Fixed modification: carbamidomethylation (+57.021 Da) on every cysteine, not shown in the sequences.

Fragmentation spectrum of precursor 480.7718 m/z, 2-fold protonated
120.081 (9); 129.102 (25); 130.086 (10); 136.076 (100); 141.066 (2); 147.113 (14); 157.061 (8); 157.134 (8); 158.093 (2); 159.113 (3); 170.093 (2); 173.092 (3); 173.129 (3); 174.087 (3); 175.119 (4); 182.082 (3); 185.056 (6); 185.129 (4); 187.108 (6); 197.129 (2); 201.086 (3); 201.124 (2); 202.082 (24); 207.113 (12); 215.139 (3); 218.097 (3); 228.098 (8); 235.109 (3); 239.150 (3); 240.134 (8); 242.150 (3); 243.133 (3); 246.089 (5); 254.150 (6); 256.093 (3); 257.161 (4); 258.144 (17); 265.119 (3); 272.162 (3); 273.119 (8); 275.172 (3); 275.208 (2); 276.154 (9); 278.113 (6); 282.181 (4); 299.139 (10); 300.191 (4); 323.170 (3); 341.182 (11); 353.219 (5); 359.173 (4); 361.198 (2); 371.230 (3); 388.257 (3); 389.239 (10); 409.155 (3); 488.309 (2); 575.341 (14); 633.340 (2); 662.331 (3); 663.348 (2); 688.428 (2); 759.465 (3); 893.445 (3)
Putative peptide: SNAISVIEK, probability 0.99
Modifications: none; Elemental formula: C41H73N11O15; Theoretical neutral mass: 959.5288 Da; Error: +0.3 ppm; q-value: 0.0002; Protein: Abortive phage infection protein C-terminal domain-containing protein (TDE_0910, Q73P89); Residues: 445-453; Protein's organism: Treponema denticola; Measured neutral mass: 959.529 Da
Identified fragments:
120.081 (9) "unassigned"; 129.102 (25) "y1-H2O"; 130.086 (10) "y1-NH3"; 136.076 (100) "unassigned"; 141.066 (2) "unassigned"; 147.113 (14) "y1"; 157.061 (8) "unassigned"; 157.134 (8) "unassigned"; 158.093 (2) "unassigned"; 159.113 (3) "unassigned"; 170.093 (2) "unassigned"; 173.092 (3) "unassigned"; 173.129 (3) "unassigned"; 174.087 (3) "a2"; 175.119 (4) "unassigned"; 182.082 (3) "unassigned"; 185.056 (6) "b2-NH3"; 185.129 (4) "unassigned"; 187.108 (6) "unassigned"; 197.129 (2) "unassigned"; 201.086 (3) "unassigned"; 201.124 (2) "unassigned"; 202.082 (24) "b2"; 207.113 (12) "unassigned"; 215.139 (3) "unassigned"; 218.097 (3) "unassigned"; 228.098 (8) "unassigned"; 235.109 (3) "unassigned"; 239.150 (3) "unassigned"; 240.134 (8) "unassigned"; 242.150 (3) "unassigned"; 243.133 (3) "unassigned"; 246.089 (5) "unassigned"; 254.150 (6) "internal AIS-H2O"; 256.093 (3) "b3-NH3"; 257.161 (4) "unassigned"; 258.144 (17) "y2-H2O"; 265.119 (3) "unassigned"; 272.162 (3) "internal AIS"; 273.119 (8) "b3"; 275.172 (3) "unassigned"; 275.208 (2) "unassigned"; 276.154 (9) "y2"; 278.113 (6) "unassigned"; 282.181 (4) "internal ISV-H2O"; 299.139 (10) "unassigned"; 300.191 (4) "internal ISV"; 323.170 (3) "unassigned"; 341.182 (11) "unassigned"; 353.219 (5) "unassigned"; 359.173 (4) "unassigned"; 361.198 (2) "unassigned"; 371.230 (3) "y3-H2O"; 388.257 (3) "unassigned"; 389.239 (10) "y3"; 409.155 (3) "unassigned"; 488.309 (2) "y4"; 575.341 (14) "y5"; 633.340 (2) "unassigned"; 662.331 (3) "unassigned"; 663.348 (2) "unassigned"; 688.428 (2) "y6"; 759.465 (3) "y7"; 893.445 (3) "unassigned"

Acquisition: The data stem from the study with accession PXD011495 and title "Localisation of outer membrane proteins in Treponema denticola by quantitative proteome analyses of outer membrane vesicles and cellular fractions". The sample is from Treponema denticola ATCC 35405. The sample: strain: ATCC 35405. The digest was prepared with trypsin. Measured on Q Exactive.